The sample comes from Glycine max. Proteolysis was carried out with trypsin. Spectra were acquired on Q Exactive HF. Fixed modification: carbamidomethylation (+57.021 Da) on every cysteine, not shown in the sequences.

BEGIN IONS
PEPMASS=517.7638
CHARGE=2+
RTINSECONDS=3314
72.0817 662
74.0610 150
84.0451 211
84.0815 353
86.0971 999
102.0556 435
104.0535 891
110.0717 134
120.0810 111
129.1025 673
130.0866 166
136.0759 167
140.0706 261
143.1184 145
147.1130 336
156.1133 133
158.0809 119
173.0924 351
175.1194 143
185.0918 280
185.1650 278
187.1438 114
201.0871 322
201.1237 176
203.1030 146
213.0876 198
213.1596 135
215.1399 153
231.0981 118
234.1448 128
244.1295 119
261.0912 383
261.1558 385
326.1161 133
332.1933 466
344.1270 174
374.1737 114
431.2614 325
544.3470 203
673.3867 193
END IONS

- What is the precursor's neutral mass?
  1033.513 Da = 2 × (m/z − 1.00728).

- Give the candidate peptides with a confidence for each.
  ETMEIVANK - 99%

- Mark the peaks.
    147.1130 y1
  261.1558 y2
  332.1933 y3
  431.2614 y4
  544.3470 y5
  673.3867 y6
  231.0981 b2
  129.1025 y1-H2O
  130.0866 y1-NH3
  244.1295 y2-NH3
  213.0876 b2-H2O
  344.1270 b3-H2O
  102.0556 a1
  203.1030 a2
  185.1650 internal IV-CO
  213.1596 internal IV
  261.0912 internal ME
  374.1737 internal MEI
  72.0817 imm(V)
  74.0610 imm(T)
  84.0451 imm(E-H2O)
  84.0815 imm(K-NH3)
  86.0971 imm(L/I)
  104.0535 imm(M)

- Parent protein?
  Alpha-galactosidase (LOC100804290, I1L6Y9), residues 301 to 309 (other genes whose proteins hold it: 1).

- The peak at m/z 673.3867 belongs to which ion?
  The ion observed at m/z 673.3867 is y6. It represents the last 6 residues (EIVANK), charge 1+.